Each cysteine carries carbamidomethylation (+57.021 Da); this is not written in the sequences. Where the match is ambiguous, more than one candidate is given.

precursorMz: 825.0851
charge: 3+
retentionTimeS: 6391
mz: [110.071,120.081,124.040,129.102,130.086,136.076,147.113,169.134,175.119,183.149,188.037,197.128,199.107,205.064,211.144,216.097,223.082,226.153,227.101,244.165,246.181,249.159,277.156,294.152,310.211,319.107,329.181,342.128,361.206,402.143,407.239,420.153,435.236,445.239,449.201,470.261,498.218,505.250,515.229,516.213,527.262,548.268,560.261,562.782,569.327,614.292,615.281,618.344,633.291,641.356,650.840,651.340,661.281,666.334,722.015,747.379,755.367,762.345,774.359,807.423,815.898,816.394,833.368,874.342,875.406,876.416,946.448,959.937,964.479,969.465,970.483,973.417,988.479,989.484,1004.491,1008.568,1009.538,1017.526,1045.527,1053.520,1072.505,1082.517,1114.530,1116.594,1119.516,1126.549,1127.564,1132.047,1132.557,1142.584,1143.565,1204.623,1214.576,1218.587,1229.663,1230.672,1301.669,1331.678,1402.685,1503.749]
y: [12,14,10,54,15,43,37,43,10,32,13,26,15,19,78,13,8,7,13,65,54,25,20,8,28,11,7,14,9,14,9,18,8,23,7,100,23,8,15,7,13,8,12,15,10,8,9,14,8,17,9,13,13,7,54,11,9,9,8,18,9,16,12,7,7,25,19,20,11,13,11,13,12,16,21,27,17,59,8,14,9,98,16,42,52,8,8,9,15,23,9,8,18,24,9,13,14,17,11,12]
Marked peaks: 129.10 y(1)-H2O, 130.09 y(1)-NH3, 136.08 Imm-Y, 147.11 y(1), 183.15 a(2), 211.14 b(2), 246.18 y(2), 310.21 b(3), 342.13 internal-PED, 361.21 y(3), 498.22 internal-PEDK[Formyl], 527.26 b(9)-H2O++, 560.26 y(9)++, 562.78 b(10)-H2O++, 618.34 y(5), 651.34 b(6), 661.28 internal-PEDK[Formyl]Y, 666.33 y(11)++, 722.02 y(18)+++, 747.38 y(6), 807.42 b(7), 876.42 y(7), 969.47 y(16)++, 970.48 b(8), 1004.49 y(8), 1053.52 b(9)-H2O, 1082.52 y(18)++, 1114.53 b(19)++, 1119.52 y(9), 1132.05 y(19)++, 1132.56 y(19)++ isotope, 1142.58 b(10), 1218.59 y(10), 1331.68 y(11), 1402.69 y(12), 1503.75 y(13)
Interpretation: IPVPEDK[Formyl]YTALVDQEEKEDVK
Assignment confidence: 80%
Close rivals: none close

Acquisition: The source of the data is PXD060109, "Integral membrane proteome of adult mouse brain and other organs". organism=Mus musculus. Cleavage enzyme: trypsin.